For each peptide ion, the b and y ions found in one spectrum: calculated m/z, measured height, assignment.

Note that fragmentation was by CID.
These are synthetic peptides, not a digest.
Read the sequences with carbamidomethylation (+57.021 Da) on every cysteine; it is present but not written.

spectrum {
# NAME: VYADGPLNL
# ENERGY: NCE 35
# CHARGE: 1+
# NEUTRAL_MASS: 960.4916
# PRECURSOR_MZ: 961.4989
334.176|5 b3
359.229|11 y3
449.203|31 b4
456.282|347 y4
506.225|32 b5
513.303|586 y5
603.277|38 b6
628.330|573 y6
699.367|754 y7
716.361|503 b7
830.404|1000 b8
862.430|67 y8
}

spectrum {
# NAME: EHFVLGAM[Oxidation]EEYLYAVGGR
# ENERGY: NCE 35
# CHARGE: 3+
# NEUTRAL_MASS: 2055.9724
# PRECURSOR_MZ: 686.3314
207.592|5 b3²⁺
230.137|3 y5²⁺
232.140|82 y2
257.126|3 b4²⁺
267.109|8 b2
289.162|433 y3
311.669|44 y6²⁺
313.668|2 b5²⁺
342.179|14 b6²⁺
368.211|28 y7²⁺
388.230|529 y4
414.177|20 b3
449.743|28 y8²⁺
451.215|39 b8²⁺
459.267|563 y5
513.246|47 b4
514.264|21 y9²⁺
515.737|43 b9²⁺
578.785|10 y10²⁺
580.258|204 b10²⁺
622.331|1000 y6
626.330|83 b5
652.303|108 y11²⁺
661.790|528 b11²⁺
716.332|27 y13²⁺
718.332|731 b12²⁺
735.415|343 y7
754.388|84 b7
772.874|39 y14²⁺
799.863|603 b13²⁺
822.409|51 y15²⁺
835.382|910 b14²⁺
884.916|855 b15²⁺
895.943|9 y16²⁺
898.478|231 y8
901.424|55 b8
913.427|378 b16²⁺
941.938|71 b17²⁺
1027.521|39 y9
1030.466|27 b9
1156.563|24 y10
1159.509|54 b10
1322.572|43 b11
1435.656|21 b12
1669.757|1 b14
}

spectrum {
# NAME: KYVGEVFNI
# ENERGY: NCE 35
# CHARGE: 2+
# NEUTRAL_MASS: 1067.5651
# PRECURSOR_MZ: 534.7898
246.145|380 y2
289.153|1 b5²⁺
292.166|109 b2
338.687|4 b6²⁺
391.234|390 b3
393.213|501 y3
412.221|59 b7²⁺
448.255|58 b4
469.243|999 b8²⁺
492.282|761 y4
577.298|1000 b5
621.324|29 y5
676.366|781 b6
678.346|320 y6
777.414|154 y7
823.435|762 b7
937.478|719 b8
940.477|24 y8
}